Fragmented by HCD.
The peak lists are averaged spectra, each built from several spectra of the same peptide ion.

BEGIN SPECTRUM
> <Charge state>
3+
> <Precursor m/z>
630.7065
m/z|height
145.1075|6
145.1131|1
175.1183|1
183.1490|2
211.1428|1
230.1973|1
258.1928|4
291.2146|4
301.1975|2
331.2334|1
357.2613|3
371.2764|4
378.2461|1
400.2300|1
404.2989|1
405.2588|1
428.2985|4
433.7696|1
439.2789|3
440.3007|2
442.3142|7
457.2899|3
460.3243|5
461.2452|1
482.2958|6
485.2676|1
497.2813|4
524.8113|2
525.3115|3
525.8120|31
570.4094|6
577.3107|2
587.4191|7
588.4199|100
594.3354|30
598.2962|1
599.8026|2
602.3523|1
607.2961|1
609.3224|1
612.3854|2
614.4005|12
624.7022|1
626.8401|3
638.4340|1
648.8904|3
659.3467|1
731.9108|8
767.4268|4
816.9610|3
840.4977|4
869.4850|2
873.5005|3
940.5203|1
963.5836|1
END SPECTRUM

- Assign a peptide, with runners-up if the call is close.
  {"[iTRAQ4plex]-IVAPISDSPK[iTRAQ4plex]PPPQR": 0.99}

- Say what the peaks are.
  145.1075 (cleaved tag), 175.1183 (y_1), 230.1973 (a_1), 258.1928 (b_1), 357.2613 (b_2), 400.2300 (y_3), 428.2985 (b_3), 433.7696 (y_6++), 439.2789 (internal-SPK[iTRAQ4plex]-H2O), 457.2899 (internal-SPK[iTRAQ4plex]), 482.2958 (y_7++), 497.2813 (y_4), 525.8120 (y_8++), 577.3107 (y_5-NH3), 594.3354 (y_5), 624.7022 (parent-H2O+++), 626.8401 (y_10++), 638.4340 (b_5), 648.8904 (b_10++), 731.9108 (y_12++), 767.4268 (y_13++), 816.9610 (y_14++), 840.4977 (b_7), 963.5836 (y_7)

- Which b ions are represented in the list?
  b1, b2, b3, b5, b7 and b10.

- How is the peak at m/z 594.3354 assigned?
  m/z 594.3354 is due to y_5, that is, the last 5 residues (PPPQR), charge 1+.